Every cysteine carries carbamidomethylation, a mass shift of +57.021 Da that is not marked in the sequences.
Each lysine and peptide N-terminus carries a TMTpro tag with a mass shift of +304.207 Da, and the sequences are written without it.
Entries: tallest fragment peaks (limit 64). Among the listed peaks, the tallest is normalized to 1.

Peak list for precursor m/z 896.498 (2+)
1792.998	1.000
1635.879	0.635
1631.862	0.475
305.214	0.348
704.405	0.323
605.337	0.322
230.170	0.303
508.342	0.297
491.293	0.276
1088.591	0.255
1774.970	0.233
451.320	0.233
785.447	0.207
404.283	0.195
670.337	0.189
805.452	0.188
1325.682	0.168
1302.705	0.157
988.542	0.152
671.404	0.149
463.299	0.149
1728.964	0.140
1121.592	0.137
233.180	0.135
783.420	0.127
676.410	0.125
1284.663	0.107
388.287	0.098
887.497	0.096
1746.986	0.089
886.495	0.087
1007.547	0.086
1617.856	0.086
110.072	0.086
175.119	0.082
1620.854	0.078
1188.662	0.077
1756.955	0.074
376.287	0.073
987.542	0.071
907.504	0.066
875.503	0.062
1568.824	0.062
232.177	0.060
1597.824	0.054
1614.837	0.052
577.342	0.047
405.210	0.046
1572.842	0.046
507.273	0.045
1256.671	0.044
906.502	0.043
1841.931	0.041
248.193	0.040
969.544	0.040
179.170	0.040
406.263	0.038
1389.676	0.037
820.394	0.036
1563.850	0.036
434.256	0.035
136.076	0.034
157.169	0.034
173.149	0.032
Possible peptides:
#1 WNVTTTNYGK: 0.99
PTMs: only the fixed ones
Calculated mass: 1790.9812 Da
Backbone bonds with an ion: 9 of 9
Source protein: RING-type E3 ubiquitin transferase (LOC103053241, A0A9F5J7K9)
Protein positions: 182-191
Observed mass: 1790.981 Da
Assignments: 136.076 [immonium Y]; 305.214 [intact tag]; 451.320 [y_1]; 463.299 [a_1]; 491.293 [b_1]; 508.342 [y_2]; 577.342 [a_2]; 605.337 [b_2]; 671.404 [y_3]; 676.410 [a_3]; 704.405 [b_3]; 785.447 [y_4]; 805.452 [b_4]; 886.495 [y_5]; 887.497 [precursor-H2O 2+]; 906.502 [b_5]; 987.542 [y_6]; 1007.547 [b_6]; 1088.591 [y_7]; 1121.592 [b_7]; 1284.663 [b_8]

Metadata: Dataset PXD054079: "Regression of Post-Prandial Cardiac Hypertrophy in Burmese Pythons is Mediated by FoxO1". The material is from Python bivittatus. Experimental condition: material: heart ventricle tissue; mixed: pooled feeding timepoints (TMT multiplex). The digesting enzyme was trypsin. Tandem mass spectra were obtained on Q Exactive HF-X. Fragment peaks have been charge-reduced to 1+ wherever their charge could be determined.